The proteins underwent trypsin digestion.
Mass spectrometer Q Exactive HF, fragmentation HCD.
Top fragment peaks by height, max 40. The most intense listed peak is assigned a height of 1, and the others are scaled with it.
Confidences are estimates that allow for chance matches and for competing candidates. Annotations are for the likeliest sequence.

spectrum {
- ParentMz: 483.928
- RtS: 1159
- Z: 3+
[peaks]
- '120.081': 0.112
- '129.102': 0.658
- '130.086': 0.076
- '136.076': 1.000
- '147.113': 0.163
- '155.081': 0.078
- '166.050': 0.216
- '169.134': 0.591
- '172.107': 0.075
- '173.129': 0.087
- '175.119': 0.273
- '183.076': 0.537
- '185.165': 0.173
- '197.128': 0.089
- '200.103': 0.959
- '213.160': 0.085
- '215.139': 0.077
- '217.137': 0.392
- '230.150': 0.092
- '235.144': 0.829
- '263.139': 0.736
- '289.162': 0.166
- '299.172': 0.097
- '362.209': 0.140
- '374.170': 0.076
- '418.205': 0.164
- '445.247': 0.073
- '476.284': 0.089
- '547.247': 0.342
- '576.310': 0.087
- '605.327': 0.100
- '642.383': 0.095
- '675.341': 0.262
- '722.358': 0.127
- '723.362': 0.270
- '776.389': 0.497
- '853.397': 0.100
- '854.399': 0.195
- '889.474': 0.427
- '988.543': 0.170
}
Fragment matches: 136.08 -> immonium Y, 172.11 -> a2, 175.12 -> y1, 183.08 -> b2-NH3, 185.17 -> internal-VL-CO, 197.13 -> internal-LT-H2O, 200.10 -> b2, 213.16 -> internal-VL, 215.14 -> internal-LT, 230.15 -> internal-TK, 235.14 -> internal-VY-CO, 263.14 -> internal-VY, 289.16 -> y3, 299.17 -> b3, 362.21 -> internal-VYV, 418.21 -> y4, 547.25 -> y5, 576.31 -> y10 2+, 675.34 -> y6, 776.39 -> y7, 889.47 -> y8, 988.54 -> y9
Call: AQVYVLTKEEGGR - high, 99%
Mods: none
Chemical formula: C63H104N18O21
Calculated monoisotopic mass: 1448.7623 Da
Bond coverage: 10 of 12
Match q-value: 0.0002
Measured neutral mass: 1448.762 Da
Residues whose order the peaks leave open: A1-Q2